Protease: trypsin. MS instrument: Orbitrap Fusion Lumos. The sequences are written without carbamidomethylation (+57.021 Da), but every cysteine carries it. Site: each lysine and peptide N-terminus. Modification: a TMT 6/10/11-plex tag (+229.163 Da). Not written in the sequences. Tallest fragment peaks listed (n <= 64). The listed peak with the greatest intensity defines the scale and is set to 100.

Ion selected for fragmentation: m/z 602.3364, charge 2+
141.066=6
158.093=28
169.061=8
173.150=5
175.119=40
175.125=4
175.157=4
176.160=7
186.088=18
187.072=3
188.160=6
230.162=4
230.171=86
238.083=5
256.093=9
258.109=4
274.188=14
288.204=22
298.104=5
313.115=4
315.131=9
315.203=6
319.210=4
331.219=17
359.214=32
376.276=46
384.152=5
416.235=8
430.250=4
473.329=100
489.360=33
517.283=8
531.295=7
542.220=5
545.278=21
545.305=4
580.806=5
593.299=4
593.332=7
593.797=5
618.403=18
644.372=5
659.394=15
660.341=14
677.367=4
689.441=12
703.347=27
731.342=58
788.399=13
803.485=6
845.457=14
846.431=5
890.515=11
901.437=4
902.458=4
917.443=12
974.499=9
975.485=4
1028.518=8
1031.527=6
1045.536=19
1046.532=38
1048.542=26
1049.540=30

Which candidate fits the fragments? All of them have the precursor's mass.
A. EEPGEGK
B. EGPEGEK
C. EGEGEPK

Answer: C

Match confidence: 0.95
Assignments: 376.276: y1; 473.329: y2; 659.394: y4; 845.457: y6; 359.214: b1; 416.235: b2; 545.278: b3; 731.342: b5; 331.219: a1; 517.283: a3; 703.347: a5; 593.332: parent-H2O(2+); 230.171: tag ion
Further peaks fit a co-eluting peptide: EATEQEIR/2 at m/z 602.82, with 175.119: y1; 288.204: y2; 430.250: b2; 531.295: b3; 545.305: y4; 660.341: b4; 788.399: b5; 846.431: y7; 917.443: b6